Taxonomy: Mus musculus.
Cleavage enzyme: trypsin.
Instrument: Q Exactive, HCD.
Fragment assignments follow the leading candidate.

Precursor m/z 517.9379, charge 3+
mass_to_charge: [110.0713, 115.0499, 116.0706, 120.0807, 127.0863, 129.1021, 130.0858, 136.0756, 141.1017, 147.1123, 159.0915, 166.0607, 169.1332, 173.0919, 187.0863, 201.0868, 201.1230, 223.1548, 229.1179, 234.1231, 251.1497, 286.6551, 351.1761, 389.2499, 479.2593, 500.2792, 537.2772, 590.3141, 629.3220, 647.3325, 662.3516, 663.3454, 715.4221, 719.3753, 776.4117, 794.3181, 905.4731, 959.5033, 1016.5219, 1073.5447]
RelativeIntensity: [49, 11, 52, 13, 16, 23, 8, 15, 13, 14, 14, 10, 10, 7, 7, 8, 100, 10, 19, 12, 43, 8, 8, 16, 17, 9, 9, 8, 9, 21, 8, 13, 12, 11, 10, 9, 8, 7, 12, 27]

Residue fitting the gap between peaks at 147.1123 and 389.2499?
That is a gap of 242.1376, so it matches lysine (K) with a diglycine remnant of ubiquitin (residue mass 242.1379).

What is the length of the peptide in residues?
The peptide is 12 residues long.

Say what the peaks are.
ion	m/z
y1 +K	147.1123
y2 +K[GG]	389.2499
y4 +EE	647.3325
y8	1073.5447
y8 2+	537.2772
y10 2+ +LH	662.3516
b2 +DL	229.1179
b4 +LH	479.2593
b6 +PS	663.3454
b8 +LE	905.4731
y1-H2O	129.1021
y1-NH3	130.0858
y3-H2O	500.2792
y4-H2O	629.3220
a2	201.1230
int LH-CO	223.1548
int LH	251.1497
imm. H	110.0713

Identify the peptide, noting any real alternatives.
DLLHPSLEEEK[GG]K
Certainty: 0.99

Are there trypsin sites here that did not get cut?
Zero.

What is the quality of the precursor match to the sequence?
The m/z calculates to 517.9386, so the error is -1.4 ppm.

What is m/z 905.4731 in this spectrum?
The signal at m/z 905.4731 corresponds to b8, namely the first 8 residues (DLLHPSLE), charge 1+.

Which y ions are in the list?
y1, y2, y4, y8 and y10.